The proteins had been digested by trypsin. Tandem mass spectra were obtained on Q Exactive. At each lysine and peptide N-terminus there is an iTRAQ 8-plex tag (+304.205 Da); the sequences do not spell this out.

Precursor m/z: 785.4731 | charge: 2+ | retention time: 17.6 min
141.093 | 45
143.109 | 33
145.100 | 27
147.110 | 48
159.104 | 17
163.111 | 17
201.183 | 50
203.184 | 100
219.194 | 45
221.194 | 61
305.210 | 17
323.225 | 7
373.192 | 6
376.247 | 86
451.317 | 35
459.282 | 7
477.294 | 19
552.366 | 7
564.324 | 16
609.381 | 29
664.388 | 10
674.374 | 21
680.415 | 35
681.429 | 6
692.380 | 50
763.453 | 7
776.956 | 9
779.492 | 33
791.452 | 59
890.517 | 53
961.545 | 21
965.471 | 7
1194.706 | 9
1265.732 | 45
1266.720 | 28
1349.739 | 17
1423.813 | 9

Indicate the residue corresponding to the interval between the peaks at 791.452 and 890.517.
Spacing 99.065 -> valine (V), residue mass 99.068.

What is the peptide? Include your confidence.
#1 ATSQVVAGTK [99%]

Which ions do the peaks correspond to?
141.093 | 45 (none)
143.109 | 33 (none)
145.100 | 27 (none)
147.110 | 48 (none)
159.104 | 17 (none)
163.111 | 17 (none)
201.183 | 50 (none)
203.184 | 100 (none)
219.194 | 45 (none)
221.194 | 61 (none)
305.210 | 17 (cleaved tag)
323.225 | 7 (none)
373.192 | 6 (none)
376.247 | 86 (b1)
451.317 | 35 (y1)
459.282 | 7 (b2-H2O)
477.294 | 19 (b2)
552.366 | 7 (y2)
564.324 | 16 (b3)
609.381 | 29 (y3)
664.388 | 10 (a4)
674.374 | 21 (b4-H2O)
680.415 | 35 (y4)
681.429 | 6 (none)
692.380 | 50 (b4)
763.453 | 7 (a5)
776.956 | 9 (precursor-NH3 2+)
779.492 | 33 (y5)
791.452 | 59 (b5)
890.517 | 53 (b6)
961.545 | 21 (b7)
965.471 | 7 (none)
1194.706 | 9 (y9)
1265.732 | 45 (none)
1266.720 | 28 (none)
1349.739 | 17 (none)
1423.813 | 9 (none)

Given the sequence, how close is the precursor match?
The m/z calculates to 785.4746, so the error is -2.0 ppm.

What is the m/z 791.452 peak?
You are looking at b5 at m/z 791.452, which corresponds to the first 5 residues (ATSQV), charge 1+.

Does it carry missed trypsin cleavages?
Count: 0.

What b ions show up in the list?
b1, b2, b3, b4, b5, b6 and b7.